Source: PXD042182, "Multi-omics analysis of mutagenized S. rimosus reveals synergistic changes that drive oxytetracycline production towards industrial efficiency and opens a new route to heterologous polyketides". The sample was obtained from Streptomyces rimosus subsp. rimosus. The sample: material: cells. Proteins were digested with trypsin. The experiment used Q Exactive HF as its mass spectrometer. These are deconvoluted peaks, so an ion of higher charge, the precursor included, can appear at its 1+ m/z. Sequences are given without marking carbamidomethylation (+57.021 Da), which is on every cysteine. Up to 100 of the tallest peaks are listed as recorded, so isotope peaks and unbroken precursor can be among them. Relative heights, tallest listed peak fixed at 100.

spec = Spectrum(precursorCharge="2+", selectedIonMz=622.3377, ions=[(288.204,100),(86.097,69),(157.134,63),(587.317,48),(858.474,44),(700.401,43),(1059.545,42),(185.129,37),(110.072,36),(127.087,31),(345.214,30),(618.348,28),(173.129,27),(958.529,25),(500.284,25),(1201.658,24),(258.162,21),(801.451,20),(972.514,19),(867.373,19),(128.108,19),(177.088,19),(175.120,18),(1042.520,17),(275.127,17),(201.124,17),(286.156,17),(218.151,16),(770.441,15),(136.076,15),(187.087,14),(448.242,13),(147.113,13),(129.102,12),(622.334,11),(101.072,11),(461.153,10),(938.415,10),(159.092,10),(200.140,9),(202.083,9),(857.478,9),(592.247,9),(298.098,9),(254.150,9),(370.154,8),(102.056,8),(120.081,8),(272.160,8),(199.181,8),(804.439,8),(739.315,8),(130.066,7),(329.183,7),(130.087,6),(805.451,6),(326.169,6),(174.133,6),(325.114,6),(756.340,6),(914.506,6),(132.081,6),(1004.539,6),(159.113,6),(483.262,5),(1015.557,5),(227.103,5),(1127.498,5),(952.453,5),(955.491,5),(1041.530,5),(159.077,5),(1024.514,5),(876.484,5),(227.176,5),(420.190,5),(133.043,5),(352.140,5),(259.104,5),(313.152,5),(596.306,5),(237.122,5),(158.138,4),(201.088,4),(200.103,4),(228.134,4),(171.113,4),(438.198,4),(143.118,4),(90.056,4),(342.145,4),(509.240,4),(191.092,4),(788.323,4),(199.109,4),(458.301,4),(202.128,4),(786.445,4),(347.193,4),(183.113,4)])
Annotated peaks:
y(2) 288.204
L/I immonium 86.097
a(2) 157.134
y(5) 587.317
y(8) 858.474
y(6) 700.401
y(10) 1059.545
b(2) 185.129
int LS-CO 173.129
y(4) 500.284
y(7) 801.451
y(9) 972.514
y(1) 175.120
y(10)-NH3 1042.520
int LS 201.124
precursor²⁺ 622.334
int SN 202.083
b(3)-H2O 254.150
b(3) 272.160
int PDI 326.169
int LS-CO M+1 174.133
y(4)-NH3 483.262
y(9)-NH3 955.491
y(10)-H2O 1041.530
int GT 159.077
int SNG 259.104
a(2) M+1 158.138
int LS M+1 202.128
int LS-H2O 183.113
Proposed peptides:
1. ALSNGTLSPDIR (prob. 99%)
Formula: C52H90N16O19; Precursor error: +3.2 ppm; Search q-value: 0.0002; Taxon: Streptomyces rimosus; Observed mass: 1242.661 Da; Order not shown by the fragments: A1-L2, P9-D10